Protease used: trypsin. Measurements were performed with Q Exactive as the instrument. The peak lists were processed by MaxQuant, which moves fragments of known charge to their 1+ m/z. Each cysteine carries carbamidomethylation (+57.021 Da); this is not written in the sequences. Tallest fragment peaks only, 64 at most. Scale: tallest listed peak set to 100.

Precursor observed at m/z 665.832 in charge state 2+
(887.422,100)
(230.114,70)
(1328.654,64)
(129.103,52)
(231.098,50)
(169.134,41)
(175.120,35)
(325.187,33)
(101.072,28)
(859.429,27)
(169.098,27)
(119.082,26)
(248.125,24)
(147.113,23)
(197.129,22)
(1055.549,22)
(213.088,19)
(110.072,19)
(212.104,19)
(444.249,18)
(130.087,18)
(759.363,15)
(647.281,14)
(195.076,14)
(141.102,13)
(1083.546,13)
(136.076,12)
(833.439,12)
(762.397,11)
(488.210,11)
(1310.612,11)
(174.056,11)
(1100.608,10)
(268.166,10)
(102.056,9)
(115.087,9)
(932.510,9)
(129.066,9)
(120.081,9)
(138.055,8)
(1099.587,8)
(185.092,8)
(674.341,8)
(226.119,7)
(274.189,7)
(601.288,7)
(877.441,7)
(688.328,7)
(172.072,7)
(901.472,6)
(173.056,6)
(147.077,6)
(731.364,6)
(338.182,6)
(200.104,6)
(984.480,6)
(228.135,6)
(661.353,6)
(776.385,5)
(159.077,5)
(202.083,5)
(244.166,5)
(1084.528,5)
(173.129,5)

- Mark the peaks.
  887.42 b8 | 230.11 y2-H2O | 231.10 y2-NH3 | 325.19 internal QPV | 101.07 Q immonium | 859.43 a8 | 248.13 y2 | 1055.55 a10 | 444.25 y4 | 759.36 b7 | 1083.55 b10 | 488.21 b4 | 102.06 y1-H2O | 601.29 b5 | 688.33 b6 | 984.48 b9

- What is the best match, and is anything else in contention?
  SREDLSAQPVQT (0.99)

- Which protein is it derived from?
  Tight junction protein 1 (TJP1, Q07157), residues 617 to 628.